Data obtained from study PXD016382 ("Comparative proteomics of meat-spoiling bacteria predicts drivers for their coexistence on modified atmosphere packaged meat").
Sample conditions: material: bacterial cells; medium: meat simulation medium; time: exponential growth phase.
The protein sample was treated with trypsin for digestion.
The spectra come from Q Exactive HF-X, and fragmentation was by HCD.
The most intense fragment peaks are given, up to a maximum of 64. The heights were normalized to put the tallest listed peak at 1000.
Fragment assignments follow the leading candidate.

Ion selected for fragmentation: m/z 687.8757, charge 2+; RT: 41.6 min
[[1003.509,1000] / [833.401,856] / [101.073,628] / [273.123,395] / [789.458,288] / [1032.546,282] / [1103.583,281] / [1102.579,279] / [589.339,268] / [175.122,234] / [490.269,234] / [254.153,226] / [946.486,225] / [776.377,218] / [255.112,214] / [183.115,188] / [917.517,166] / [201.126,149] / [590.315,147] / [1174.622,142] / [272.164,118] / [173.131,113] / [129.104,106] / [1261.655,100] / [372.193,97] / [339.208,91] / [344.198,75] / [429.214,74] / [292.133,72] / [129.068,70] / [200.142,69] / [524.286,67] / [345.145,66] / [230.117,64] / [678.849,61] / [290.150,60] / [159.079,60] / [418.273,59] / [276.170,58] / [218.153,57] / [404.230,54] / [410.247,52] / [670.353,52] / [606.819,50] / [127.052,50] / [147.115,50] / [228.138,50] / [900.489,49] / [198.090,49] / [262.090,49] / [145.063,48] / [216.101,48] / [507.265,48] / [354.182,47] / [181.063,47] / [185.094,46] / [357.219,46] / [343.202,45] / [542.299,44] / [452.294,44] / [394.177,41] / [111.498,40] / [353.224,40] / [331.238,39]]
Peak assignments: imm Q at 101.073 | a2 at 173.131 | y1 at 175.122 | b2-H2O at 183.115 | b2 at 201.126 | internal SAA at 230.117 | b3-H2O at 254.153 | b3 at 272.164 | y2-NH3 at 273.123 | y2 at 290.150 | b4 at 343.202 | internal DQT at 345.145 | y4 at 490.269 | y5 at 589.339 | y7 at 789.458 | y8-NH3 at 900.489 | y8 at 917.517 | y9 at 1032.546 | y10 at 1103.583 | y11 at 1174.622 | y12 at 1261.655
First choice: ISAADQTVVSIDR
Estimated probability: 99%
Next best: none in contention
Modified residues: none
Intensity explained: 45%
Bond coverage: 10 of 12
Precursor neutral mass: 1373.737 Da